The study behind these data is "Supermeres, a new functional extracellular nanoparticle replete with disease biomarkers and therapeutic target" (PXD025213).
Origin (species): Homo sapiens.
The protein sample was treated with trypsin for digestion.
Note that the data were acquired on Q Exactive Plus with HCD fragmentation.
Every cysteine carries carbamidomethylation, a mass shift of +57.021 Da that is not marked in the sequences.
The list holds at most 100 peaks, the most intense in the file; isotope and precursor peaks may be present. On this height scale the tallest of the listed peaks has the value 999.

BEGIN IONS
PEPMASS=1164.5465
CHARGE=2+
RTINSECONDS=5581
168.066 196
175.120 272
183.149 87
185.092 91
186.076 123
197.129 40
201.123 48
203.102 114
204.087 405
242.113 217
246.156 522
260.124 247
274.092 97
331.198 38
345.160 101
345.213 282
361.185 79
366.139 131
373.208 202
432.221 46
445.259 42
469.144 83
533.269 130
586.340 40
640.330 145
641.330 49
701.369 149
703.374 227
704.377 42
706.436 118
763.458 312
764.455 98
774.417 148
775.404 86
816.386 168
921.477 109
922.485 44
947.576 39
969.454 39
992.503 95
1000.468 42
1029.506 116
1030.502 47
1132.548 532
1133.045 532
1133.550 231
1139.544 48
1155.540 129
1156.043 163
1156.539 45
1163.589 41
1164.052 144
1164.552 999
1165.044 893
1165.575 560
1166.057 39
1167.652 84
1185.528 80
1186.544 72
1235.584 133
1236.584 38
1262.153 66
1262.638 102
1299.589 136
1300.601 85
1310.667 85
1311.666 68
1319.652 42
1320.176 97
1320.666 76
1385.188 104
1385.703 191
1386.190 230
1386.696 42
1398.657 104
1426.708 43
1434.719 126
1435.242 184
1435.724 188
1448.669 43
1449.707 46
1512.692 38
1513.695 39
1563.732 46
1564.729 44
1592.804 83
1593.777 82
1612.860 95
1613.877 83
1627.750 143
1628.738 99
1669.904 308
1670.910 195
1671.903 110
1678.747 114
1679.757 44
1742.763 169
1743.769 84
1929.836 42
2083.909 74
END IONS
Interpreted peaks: 175.120 y1, 246.156 y2, 361.185 y3, 432.221 y4, 533.269 y5, 703.374 y7, 774.417 y8, 921.477 y9, 992.503 y10, 1139.544 y11, 1299.589 y12, 1398.657 y13, 1512.692 y14, 1627.750 y15, 1742.763 y16, 586.340 b5, 701.369 b6, 816.386 b7, 1029.506 b9, 1235.584 y12-64, 1563.732 y15-64, 1678.747 y16-64, 1132.548 precursor-64^2+, 1155.540 precursor-18^2+, 1164.552 precursor^2+, 345.160 internal ICA, 704.377 y7 isotope, 922.485 y9 isotope, 1030.502 b9 isotope, 1133.045 precursor-64^2+ isotope, 1133.550 precursor-64^2+ 2nd isotope, 1156.043 precursor-18^2+ isotope, 1156.539 precursor-18^2+ 2nd isotope, 1165.044 precursor^2+ isotope, 1236.584 y12-64 isotope, 1300.601 y12 isotope, 1513.695 y14 isotope, 1564.729 y15-64 isotope, 1679.757 y16-64 isotope, 1743.769 y16 isotope
Call: KICALDDNVCM(+15.99)AFAGLTADAR
Confidence: 99%
Next best: none
Bond coverage: 15 of 20; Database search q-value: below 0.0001; Protein: Proteasome subunit alpha type-7 (PSMA7, O14818); Location: 61-81; Organism: Homo sapiens; Precursor neutral mass: 2327.078 Da